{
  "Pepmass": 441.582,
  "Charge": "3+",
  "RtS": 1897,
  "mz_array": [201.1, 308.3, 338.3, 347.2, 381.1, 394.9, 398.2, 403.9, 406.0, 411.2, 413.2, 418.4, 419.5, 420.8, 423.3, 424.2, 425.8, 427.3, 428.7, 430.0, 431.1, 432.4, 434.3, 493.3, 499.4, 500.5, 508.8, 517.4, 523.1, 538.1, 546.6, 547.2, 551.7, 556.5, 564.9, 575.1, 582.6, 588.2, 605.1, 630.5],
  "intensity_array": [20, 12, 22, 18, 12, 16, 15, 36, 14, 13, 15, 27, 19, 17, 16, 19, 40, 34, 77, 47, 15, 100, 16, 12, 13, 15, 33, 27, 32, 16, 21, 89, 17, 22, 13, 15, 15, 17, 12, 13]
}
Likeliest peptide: H[+57.0215]LHFTLVKDR
Est. probability: 65%
Not ruled out: [+57.0215]-HLHFTLVKDR, 10%; HLH[+57.0215]FTLVKDR, 10%
Too few site-determining ions to place the modification firmly.
Measured neutral mass: 1321.724 Da
Ion assignments (top candidate): b2 at 308.3; b5++ at 347.2; b6++ at 403.9; y3 at 418.4; b3-H2O at 427.3; y4 or b8++ at 517.4; y9++ at 564.9; b9++ at 575.1; y5 at 630.5

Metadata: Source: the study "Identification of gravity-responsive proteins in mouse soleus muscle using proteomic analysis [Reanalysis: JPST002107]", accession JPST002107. The sample was prepared from Mus musculus. Digest: trypsin. How were the spectra acquired? On LTQ Orbitrap Elite, using CID. Fragment masses are of low resolution, good to about 0.5 m/z.